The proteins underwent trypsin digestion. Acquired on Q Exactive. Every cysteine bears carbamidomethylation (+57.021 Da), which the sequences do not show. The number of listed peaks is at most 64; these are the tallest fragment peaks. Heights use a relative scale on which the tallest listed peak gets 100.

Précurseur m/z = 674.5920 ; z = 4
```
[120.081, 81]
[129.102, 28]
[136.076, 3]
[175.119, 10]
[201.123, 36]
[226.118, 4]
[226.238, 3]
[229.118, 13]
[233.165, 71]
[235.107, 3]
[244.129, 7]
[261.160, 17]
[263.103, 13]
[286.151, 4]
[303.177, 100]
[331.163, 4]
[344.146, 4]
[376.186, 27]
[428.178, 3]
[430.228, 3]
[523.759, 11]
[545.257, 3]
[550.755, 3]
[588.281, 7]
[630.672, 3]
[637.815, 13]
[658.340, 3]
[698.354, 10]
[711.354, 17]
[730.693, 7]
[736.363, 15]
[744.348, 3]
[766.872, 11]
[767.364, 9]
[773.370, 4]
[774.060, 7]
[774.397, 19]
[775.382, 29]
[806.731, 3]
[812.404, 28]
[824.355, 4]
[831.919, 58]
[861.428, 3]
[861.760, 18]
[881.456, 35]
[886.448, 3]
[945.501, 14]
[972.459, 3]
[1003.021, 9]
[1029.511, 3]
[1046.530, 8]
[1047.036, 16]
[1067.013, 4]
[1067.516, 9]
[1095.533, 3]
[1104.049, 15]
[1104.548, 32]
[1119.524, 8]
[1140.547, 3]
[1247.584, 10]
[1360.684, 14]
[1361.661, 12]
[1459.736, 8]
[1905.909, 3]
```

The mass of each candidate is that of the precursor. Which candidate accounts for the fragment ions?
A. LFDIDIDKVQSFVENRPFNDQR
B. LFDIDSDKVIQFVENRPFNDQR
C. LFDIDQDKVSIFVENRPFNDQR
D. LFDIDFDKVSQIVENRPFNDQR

B, i.e. LFDIDSDKVIQFVENRPFNDQR.

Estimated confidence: secure
What each peak is: immonium F at 120.081, y1+ at 175.119, internal-DI-CO at 201.123, internal-DI at 229.118, a2+ at 233.165, internal-FD-CO at 235.107, internal-DK at 244.129, b2+ at 261.160, internal-FD at 263.103, y2-NH3+ at 286.151, y2+ at 303.177, internal-SDK at 331.163, internal-DID at 344.146, b3+ at 376.186, internal-SDKV at 430.228, y8++ at 523.759, y9++ at 588.281, y15+++ at 630.672, y10++ at 637.815, y11++ at 711.354, y18+++ at 736.363, y12-NH3++ at 766.872, y19+++ at 774.060, y19+++ isotope at 774.397, y12++ at 775.382, y20+++ at 812.404, y13++ at 831.919, y21+++ at 861.428, y14++ at 881.456, y15++ at 945.501, y16++ at 1003.021, y18-NH3++ at 1095.533, y18++ at 1104.049, y18++ isotope at 1104.548